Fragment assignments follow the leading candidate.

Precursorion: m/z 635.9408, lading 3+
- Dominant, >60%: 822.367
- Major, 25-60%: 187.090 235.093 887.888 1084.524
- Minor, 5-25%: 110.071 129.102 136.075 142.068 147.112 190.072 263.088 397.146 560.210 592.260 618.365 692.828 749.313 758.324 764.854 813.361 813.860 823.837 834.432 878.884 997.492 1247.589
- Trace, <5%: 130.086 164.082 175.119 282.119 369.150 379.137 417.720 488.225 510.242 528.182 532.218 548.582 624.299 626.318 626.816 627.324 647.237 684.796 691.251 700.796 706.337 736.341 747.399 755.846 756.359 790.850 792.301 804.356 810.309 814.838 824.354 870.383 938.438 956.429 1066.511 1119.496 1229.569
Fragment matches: 147.112 is y1 +K, 747.399 is y6, 834.432 is y7 +S, 417.720 is y7++, 997.492 is y8 +Y, 1084.524 is y9 +S, 1247.589 is y10 +Y, 624.299 is y10++, 692.828 is y11++ +H, 736.341 is y12++ +S, 764.854 is y13++ +G, 510.242 is y13+++, 822.367 is y14++ +N[Deamidated], 548.582 is y14+++, 887.888 is y15++ +M, 592.260 is y15+++, 263.088 is b2 +MM, 129.102 is y1-H2O, 130.086 is y1-NH3, 1066.511 is y9-H2O, 1229.569 is y10-H2O, 755.846 is y13-H2O++, 813.361 is y14-H2O++, 813.860 is y14-NH3++, 878.884 is y15-H2O++, 528.182 is b9-NH3++, 235.093 is a2, 282.119 is internal GSH, 397.146 is internal N[Deamidated]GSH, 110.071 is imm H, 136.075 is imm Y
Likeliest peptide: MMN[Deamidated]GSHYSYSESRVEK, almost certain, 99%
Modified residues: deamidation on N3; Calculated monoisotopic mass: 1904.8033 Da; Bonds covered: 11 of 15; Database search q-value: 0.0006; Protein: Parkinson disease protein 7 homolog (Park7, Q99LX0); Organism: Mus musculus

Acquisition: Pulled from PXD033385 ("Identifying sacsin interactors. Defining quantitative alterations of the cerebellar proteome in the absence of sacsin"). The study covers Homo sapiens and Mus musculus. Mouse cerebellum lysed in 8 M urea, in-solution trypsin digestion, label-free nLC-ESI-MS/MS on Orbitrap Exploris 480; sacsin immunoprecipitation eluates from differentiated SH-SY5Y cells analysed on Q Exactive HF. Recorded for this sample: strain: C57BL/6; material: cerebellum; genotype: wild type; extract: whole tissue lysate (8 M urea); method: Orbitrap Exploris 480. Digestion: trypsin. Fragmented by HCD.